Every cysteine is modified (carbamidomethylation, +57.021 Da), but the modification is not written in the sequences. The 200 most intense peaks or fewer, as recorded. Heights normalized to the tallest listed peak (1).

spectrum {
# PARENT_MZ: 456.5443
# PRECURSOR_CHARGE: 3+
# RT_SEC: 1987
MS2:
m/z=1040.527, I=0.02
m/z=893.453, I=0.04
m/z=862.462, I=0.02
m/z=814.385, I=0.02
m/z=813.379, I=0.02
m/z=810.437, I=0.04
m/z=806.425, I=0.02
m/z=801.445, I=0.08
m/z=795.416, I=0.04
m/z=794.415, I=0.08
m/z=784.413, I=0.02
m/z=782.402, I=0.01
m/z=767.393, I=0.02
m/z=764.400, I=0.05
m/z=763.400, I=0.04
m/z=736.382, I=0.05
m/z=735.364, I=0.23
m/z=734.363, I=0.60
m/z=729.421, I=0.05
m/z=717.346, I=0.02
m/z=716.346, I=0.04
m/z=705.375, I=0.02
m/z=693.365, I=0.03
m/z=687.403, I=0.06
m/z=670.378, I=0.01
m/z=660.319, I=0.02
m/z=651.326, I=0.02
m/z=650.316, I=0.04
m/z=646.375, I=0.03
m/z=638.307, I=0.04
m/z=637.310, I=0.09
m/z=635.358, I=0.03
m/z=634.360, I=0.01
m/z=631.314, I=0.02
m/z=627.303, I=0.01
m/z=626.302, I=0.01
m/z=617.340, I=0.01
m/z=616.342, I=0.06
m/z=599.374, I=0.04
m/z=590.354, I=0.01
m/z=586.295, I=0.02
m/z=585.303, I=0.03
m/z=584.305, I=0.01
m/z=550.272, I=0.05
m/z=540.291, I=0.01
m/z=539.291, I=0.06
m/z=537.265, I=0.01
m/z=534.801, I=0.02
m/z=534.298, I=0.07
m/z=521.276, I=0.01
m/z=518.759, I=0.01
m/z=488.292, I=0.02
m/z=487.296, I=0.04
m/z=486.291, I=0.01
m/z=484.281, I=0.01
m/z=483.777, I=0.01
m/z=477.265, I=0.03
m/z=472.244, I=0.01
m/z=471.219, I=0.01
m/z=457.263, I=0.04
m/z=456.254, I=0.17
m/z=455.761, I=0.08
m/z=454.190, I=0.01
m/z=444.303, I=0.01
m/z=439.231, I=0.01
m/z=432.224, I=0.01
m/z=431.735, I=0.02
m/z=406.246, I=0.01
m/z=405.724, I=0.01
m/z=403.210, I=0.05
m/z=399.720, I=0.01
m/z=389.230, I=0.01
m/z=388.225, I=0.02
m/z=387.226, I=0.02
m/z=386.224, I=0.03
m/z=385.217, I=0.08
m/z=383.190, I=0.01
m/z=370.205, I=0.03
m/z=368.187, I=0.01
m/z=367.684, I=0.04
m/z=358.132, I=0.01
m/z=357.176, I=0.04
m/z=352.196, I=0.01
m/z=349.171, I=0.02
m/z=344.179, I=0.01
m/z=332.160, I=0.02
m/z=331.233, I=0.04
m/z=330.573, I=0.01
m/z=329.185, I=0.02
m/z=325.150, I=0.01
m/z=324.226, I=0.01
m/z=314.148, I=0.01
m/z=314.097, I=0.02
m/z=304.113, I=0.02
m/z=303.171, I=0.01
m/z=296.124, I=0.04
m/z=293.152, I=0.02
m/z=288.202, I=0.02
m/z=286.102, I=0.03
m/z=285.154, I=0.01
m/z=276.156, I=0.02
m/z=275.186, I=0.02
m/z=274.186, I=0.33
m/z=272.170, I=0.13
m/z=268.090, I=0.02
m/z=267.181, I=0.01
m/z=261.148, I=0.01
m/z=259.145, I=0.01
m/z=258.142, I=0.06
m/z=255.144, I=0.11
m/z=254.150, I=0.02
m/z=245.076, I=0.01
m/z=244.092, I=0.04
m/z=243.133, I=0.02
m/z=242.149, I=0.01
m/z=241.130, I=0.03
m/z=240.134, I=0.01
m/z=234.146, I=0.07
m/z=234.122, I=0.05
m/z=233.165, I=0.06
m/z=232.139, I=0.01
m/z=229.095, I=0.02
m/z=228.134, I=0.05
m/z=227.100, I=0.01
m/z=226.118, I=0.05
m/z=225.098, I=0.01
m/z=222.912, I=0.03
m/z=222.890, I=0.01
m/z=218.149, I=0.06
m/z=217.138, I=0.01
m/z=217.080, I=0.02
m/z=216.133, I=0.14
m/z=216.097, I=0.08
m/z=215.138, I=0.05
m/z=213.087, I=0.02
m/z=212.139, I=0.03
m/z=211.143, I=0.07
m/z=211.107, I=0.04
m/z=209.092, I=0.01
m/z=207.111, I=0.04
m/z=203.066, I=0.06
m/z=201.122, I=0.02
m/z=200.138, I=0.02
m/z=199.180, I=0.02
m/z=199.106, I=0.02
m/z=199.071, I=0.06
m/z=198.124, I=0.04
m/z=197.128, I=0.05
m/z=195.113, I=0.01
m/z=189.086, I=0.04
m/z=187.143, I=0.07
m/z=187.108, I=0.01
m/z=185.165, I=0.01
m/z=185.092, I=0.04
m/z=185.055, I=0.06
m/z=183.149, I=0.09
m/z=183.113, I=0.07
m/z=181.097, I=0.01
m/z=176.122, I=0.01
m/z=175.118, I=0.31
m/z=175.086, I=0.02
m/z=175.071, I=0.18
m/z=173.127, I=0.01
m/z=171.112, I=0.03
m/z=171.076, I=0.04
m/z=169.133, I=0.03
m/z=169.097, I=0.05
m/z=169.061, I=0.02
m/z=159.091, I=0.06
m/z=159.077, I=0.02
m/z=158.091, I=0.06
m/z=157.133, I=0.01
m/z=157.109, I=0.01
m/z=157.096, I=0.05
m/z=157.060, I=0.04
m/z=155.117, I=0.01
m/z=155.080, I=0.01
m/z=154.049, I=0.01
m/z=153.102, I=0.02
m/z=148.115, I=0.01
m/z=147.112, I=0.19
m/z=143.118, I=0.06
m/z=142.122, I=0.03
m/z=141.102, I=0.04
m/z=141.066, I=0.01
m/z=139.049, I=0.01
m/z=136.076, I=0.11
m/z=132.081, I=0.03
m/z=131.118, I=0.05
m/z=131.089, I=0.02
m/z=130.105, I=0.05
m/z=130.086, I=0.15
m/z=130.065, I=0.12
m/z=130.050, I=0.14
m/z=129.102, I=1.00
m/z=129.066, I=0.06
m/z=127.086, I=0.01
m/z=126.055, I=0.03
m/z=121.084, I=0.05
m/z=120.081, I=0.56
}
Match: DSESSKPSFMPR
Probability correct: 0.99
Mods: none | Elemental formula: C57H90N16O21S | Theoretical neutral mass: 1366.6187 Da | From protein: E3 ubiquitin-protein ligase HECTD3 (Hectd3, Q3U487) | Residues: 462-473 | Organism: Mus musculus | Neutral mass: 1366.611 Da | Order not shown by the fragments: D1-S2, S8-F9
Identified fragments: 175.118 = y1; 272.170 = y2; 403.210 = y3; 637.310 = y5; 734.363 = y6; 367.684 = y6 2+; 862.462 = y7; 431.735 = y7 2+; 518.759 = y9 2+; 203.066 = b2; 157.109 = y1-H2O; 158.091 = y1-NH3; 255.144 = y2-NH3; 716.346 = y6-H2O; 185.055 = b2-H2O; 314.097 = b3-H2O; 175.071 = a2; 304.113 = a3; 314.148 = int(PSF-H2O); 332.160 = int(PSF); 120.081 = imm F; 121.084 = imm F iso1; 176.122 = y1 iso1; 368.187 = y6 2+ iso1; 717.346 = y6-H2O iso1; 735.364 = y6 iso1

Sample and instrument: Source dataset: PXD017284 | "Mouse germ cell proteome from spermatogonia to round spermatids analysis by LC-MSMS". Organism: Mus musculus. The proteins underwent trypsin digestion. Acquisition: HCD on Q Exactive HF.